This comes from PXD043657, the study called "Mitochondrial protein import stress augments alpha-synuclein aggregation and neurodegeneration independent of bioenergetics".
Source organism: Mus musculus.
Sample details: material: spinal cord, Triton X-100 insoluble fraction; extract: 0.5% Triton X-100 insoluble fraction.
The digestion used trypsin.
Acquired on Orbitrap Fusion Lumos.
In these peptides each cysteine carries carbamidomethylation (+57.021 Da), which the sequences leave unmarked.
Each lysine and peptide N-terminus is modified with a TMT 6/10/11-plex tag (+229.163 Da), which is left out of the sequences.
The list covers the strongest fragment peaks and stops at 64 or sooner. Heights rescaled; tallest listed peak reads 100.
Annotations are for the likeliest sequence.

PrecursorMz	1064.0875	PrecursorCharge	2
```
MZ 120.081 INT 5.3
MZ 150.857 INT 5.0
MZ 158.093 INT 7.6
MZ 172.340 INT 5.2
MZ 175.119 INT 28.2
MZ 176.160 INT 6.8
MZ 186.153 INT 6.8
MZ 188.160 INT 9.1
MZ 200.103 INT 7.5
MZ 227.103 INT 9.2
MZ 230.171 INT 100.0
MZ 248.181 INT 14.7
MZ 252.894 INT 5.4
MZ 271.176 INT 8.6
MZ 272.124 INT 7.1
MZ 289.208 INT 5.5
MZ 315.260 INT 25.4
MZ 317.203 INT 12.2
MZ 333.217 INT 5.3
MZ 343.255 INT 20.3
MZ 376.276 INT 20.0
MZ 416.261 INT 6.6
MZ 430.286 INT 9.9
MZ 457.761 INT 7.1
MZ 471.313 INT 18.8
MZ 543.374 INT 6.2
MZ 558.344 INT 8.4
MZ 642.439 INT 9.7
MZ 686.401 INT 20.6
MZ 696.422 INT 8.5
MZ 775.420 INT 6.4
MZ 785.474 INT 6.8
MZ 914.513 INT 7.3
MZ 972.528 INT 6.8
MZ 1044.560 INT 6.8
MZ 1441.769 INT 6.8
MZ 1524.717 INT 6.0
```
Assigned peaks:
230.171,cleaved tag
175.119,y1+
315.260,a1+
686.401,b4+
343.255,b1+
471.313,b2+
271.176,y2-NH3+
558.344,b3+
158.093,y1-NH3+
914.513,b6+
1441.769,y12+
785.474,b5+
416.261,y3+
Peptide call: LQSQVEELQAQVEQLR (0.99)
Mods: only the fixed ones
Species: Mus musculus
Order not shown by the fragments: E7-E13, Q14-L15